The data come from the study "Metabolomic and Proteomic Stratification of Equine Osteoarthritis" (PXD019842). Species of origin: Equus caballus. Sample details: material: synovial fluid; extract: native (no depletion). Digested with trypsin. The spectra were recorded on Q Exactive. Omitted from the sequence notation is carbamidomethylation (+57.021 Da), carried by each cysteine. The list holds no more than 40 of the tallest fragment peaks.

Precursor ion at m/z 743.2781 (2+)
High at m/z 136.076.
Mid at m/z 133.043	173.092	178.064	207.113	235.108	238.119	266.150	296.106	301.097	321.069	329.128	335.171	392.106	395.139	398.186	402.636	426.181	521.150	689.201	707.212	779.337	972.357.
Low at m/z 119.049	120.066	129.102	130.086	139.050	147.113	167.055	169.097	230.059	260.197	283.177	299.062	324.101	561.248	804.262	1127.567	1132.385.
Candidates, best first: {"CCAEADPPACYAT": "99%"}
Theoretical neutral mass: 1484.5370 Da
Backbone bonds with an ion: 8 of 12
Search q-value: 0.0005
Protein's organism: Equus caballus
Peptide ends: one end was not made by the enzyme
Order not fixed by the main ion series: A5-D6, P8-A9, Y11-A12
Explained peaks: y1 at 120.066, y7 at 779.337, b2 at 321.069, b3 at 392.106, b4 at 521.150, b6 at 707.212, b7 at 804.262, b9 at 972.357, b10 at 1132.385, y2-H2O at 173.092, b6-H2O at 689.201, a1 at 133.043, int(PA) at 169.097, int(YA-CO) at 207.113, int(YA) at 235.108, int(PPA) at 266.150, int(CY-CO) at 296.106, int(CY) at 324.101, int(PAC) at 329.128, int(ACY) at 395.139, int(PPAC) at 426.181, immonium Y at 136.076